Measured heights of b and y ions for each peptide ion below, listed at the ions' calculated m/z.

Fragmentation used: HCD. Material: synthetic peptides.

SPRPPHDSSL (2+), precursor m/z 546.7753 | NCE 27
219.134 11% "y2"
306.166 5% "y3"
336.682 13% "b6(2+)"
341.193 36% "b3"
394.196 67% "b7(2+)"
421.193 8% "y4"
437.712 100% "b8(2+)"
454.733 3% "y8(2+)"
481.228 83% "b9(2+)"
503.259 9% "y9(2+)"
558.252 6% "y5"
672.358 37% "b6"
752.357 36% "y7"
787.385 10% "b7"
874.417 7% "b8"
908.458 4% "y8"

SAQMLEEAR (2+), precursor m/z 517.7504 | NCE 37
159.076 43% "b2"
175.119 35% "y1"
246.156 66% "y2"
287.135 34% "b3"
309.166 3% "y5(2+)"
375.199 40% "y3"
418.175 4% "b4"
504.241 67% "y4"
617.325 99% "y5"
748.366 100% "y6"
876.424 26% "y7"

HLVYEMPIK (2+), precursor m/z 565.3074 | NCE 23
147.113 14% "y1"
251.150 70% "b2"
350.219 14% "b3"
488.290 13% "y4"
642.325 15% "b5"
773.365 21% "b6"
780.396 28% "y6"
879.464 100% "y7"
983.502 6% "b8"
992.549 27% "y8"

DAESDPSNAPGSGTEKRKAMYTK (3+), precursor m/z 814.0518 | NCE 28
187.071 17% "b2"
316.114 17% "b3"
403.146 4% "b4"
513.300 1% "y8(2+)"
518.173 7% "b5"
728.882 1% "y13(2+)"
777.409 32% "y14(2+)"
812.927 12% "y15(2+)"
869.949 6% "y16(2+)"
887.338 3% "b9"
913.465 10% "y17(2+)"
961.991 100% "y18(2+)"
1019.505 14% "y19(2+)"
1063.021 20% "y20(2+)"
1127.542 4% "y21(2+)"

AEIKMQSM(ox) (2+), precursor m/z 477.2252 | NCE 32
166.053 85% "y1"
201.087 100% "b2"
253.085 71% "y2"
314.171 7% "b3"
377.185 2% "y6(2+)"
381.144 12% "y3"
442.266 3% "b4"
512.184 18% "y4"
573.307 13% "b5"
640.279 64% "y5"
701.365 10% "b6"
753.363 68% "y6"
788.397 5% "b7"
882.406 7% "y7"

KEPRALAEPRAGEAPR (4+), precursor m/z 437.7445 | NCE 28
258.145 2% "b2"
343.209 2% "y3"
383.732 1% "b7(2+)"
427.236 92% "y8(2+)"
448.253 17% "b8(2+)"
469.256 1% "b13(3+)"
492.935 1% "b14(3+)"
497.611 100% "y14(3+)"
527.275 5% "y10(2+)"
540.625 39% "y15(3+)"
583.817 2% "y11(2+)"
600.310 2% "y6"
619.336 2% "y12(2+)"

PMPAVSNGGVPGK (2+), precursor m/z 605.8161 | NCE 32
147.113 8% "y1"
204.134 10% "y2"
229.101 41% "b2"
301.187 100% "y3"
326.153 2% "b3"
397.190 9% "b4"
400.255 3% "y4"
457.277 2% "y5"
491.769 98% "y11(2+)"
496.259 5% "b5"
514.298 7% "y6"
557.290 8% "y12(2+)"
583.291 10% "b6"
628.341 8% "y7"
715.373 37% "y8"
811.377 2% "b9"
814.442 33% "y9"
885.479 20% "y10"
910.445 2% "b10"
982.532 98% "y11"
1113.572 4% "y12"

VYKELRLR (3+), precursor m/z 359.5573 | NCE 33
175.119 54% "y1"
279.198 27% "y4(2+)"
288.203 6% "y2"
343.719 9% "y5(2+)"
391.234 4% "b3"
407.767 52% "y6(2+)"
444.304 3% "y3"
489.298 100% "y7(2+)"
557.388 4% "y4"
686.431 7% "y5"
814.526 2% "y6"

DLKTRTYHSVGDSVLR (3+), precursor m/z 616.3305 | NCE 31
175.119 37% "y1"
229.118 12% "b2"
288.203 5% "y2"
474.303 39% "y4"
485.259 27% "y9(2+)"
508.270 70% "b8(2+)"
551.786 50% "b9(2+)"
589.330 15% "y5"
601.320 30% "b10(2+)"
629.831 6% "b11(2+)"
646.352 100% "y6"
687.344 35% "b12(2+)"
695.365 10% "y12(2+)"
715.410 7% "b6"
730.860 4% "b13(2+)"
745.420 57% "y7"
745.889 48% "y13(2+)"
780.394 6% "b14(2+)"
809.937 65% "y14(2+)"
832.452 88% "y8"
878.473 17% "b7"
969.511 6% "y9"
1015.532 4% "b8"

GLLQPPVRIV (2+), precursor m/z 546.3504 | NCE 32
171.113 7% "b2"
284.197 12% "b3"
292.200 2% "y5(2+)"
340.726 13% "y6(2+)"
387.271 2% "y3"
412.255 2% "b4"
583.393 10% "y5"
680.445 100% "y6"
808.504 10% "y7"
921.588 2% "y8"